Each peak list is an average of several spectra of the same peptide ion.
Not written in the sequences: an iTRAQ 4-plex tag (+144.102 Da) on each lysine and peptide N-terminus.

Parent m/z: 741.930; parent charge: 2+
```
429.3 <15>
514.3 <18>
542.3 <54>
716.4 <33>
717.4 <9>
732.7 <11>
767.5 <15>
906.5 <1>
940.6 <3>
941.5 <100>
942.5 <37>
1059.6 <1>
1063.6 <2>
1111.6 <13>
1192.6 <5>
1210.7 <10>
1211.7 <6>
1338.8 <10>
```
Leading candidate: QVGLPQPQAEK (99%)
Modifications: only the fixed ones | Explained intensity: 94% | Backbone bonds with an ion: 6 of 10 | From protein: Protein TIC110, chloroplastic (TIC110, Q8LPR9) | Location: 807-817 | Organism: Arabidopsis thaliana | Stretches of unproven order: P5-Q6, P7-A9, E10-K11
Assigned peaks:
429.3	b(3)
514.3	a(4)
542.3	b(4)
716.4	y(5)
717.4	y(5) 13C
732.7	parent-18(2+)
767.5	b(6)
941.5	y(7)
942.5	y(7) 13C
1063.6	b(9)
1111.6	y(9)
1210.7	y(10)
1211.7	y(10) 13C

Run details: Source species: Arabidopsis thaliana. Fragmentation | CID. Fragment tolerance: 0.5 m/z.